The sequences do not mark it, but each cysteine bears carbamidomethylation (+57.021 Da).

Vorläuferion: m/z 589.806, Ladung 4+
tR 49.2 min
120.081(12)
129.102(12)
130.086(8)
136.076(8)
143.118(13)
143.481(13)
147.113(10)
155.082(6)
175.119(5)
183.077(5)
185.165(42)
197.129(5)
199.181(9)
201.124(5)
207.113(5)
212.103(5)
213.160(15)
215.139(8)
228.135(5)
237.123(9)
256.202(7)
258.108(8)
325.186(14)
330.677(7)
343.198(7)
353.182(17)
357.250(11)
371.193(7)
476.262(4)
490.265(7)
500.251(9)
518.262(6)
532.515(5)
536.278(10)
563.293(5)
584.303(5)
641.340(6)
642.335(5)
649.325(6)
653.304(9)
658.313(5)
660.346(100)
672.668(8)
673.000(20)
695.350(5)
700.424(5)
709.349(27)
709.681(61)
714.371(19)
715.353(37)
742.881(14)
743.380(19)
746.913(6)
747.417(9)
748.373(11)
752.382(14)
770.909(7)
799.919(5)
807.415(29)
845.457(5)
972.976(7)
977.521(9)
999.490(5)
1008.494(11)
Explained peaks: a2 = 185.165; y18 3+ = 715.353; b2 = 213.160; imm F = 120.081; y1-H2O = 129.102; y19 3+ = 748.373; y17 2+ = 1008.494; y3 = 357.250; y1 = 147.113; y1-NH3 = 130.086; y17 3+ = 672.668; y16 2+ = 972.976; y11 2+ = 641.340; y6 = 700.424; y17-H2O 2+ = 999.490
Suggested sequence: IVQANFNCKSVEEHETLPLK 90%
PTMs: only the fixed ones | Calculated mass: 2355.1893 Da | Intensity explained: 25% | Cleavages seen: 8 of 19 | Taxon: Caenorhabditis elegans | Neutral mass: 2355.195 Da

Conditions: The specimen is from Caenorhabditis elegans. Cleavage enzyme: trypsin. The spectra were recorded on Orbitrap Ascend.